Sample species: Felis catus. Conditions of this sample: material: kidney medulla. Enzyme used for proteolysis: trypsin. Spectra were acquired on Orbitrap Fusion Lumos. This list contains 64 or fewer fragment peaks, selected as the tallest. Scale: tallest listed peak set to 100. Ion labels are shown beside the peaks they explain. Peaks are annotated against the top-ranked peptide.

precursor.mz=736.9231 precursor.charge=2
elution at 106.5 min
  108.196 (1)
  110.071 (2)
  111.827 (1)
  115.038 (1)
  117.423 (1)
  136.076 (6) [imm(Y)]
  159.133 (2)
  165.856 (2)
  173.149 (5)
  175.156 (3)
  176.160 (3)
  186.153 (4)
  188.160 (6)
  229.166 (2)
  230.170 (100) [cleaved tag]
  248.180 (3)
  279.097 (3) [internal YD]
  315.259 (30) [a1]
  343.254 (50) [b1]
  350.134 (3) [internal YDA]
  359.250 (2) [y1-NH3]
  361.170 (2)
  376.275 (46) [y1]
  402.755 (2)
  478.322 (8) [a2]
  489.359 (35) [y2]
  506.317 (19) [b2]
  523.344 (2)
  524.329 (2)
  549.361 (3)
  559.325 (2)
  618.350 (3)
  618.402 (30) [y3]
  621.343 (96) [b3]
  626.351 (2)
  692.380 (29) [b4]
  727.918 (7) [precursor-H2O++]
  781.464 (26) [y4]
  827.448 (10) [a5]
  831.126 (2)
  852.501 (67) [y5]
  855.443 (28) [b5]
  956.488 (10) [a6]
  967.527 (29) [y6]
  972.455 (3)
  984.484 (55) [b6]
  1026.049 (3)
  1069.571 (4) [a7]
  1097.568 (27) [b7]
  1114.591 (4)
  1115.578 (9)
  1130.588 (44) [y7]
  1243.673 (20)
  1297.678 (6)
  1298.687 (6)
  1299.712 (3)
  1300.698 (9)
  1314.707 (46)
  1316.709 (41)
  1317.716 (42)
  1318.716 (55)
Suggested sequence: (+229.16)-LYDAYELK(+229.16), very strong, 99%
Calculated monoisotopic mass: 1471.8328 Da
Precursor mass error: -0.8 ppm
Intensity explained: 71%
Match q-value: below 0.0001
Protein's organism: Felis catus
Order not shown by the fragments: none